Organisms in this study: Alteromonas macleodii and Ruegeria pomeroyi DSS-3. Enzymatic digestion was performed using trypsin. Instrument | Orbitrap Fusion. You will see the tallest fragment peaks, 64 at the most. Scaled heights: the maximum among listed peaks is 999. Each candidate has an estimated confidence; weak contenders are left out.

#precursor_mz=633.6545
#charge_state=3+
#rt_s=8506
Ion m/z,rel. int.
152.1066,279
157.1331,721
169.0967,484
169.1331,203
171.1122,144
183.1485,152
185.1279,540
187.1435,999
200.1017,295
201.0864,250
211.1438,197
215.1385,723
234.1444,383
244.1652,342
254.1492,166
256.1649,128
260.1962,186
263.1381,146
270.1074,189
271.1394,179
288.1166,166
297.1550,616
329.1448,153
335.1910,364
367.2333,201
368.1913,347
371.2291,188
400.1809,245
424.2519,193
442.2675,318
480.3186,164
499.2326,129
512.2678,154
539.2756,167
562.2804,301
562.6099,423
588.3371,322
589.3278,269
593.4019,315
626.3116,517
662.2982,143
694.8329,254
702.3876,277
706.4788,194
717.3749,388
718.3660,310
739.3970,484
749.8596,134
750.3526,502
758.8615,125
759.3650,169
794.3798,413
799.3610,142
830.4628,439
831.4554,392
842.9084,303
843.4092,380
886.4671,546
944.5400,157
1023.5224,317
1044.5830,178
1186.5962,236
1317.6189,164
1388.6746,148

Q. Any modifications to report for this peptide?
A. Negative.

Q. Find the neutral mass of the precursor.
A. In daltons, 1897.942, from (m/z − 1.00728) × 3.

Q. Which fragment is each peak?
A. 234.1444 [y2 +SK], 335.1910 [y3 +T], 539.2756 [y5 +GF], 626.3116 [y6 +S], 739.3970 [y7 +L], 886.4671 [y8 +F], 1023.5224 [y9 +H], 512.2678 [y9^2+], 1186.5962 [y10 +Y], 1317.6189 [y11 +M], 1388.6746 [y12 +A], 694.8329 [y12^2+], 758.8615 [y13^2+ +Q], 794.3798 [y14^2+ +A], 842.9084 [y15^2+ +P], 215.1385 [b2 +LT], 749.8596 [y13-H2O^2+], 750.3526 [y13-NH3^2+], 187.1435 [a2], 271.1394 [int. AQA], 297.1550 [int. PAQ], 368.1913 [int. PAQA], 499.2326 [int. PAQAM], 662.2982 [int. PAQAMY], 759.3650 [y13^2+ iso1], 843.4092 [y15^2+ iso1]

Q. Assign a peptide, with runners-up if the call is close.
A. LTPAQAMYHFLSGFTSK
Match probability: 99%
Alternatives: none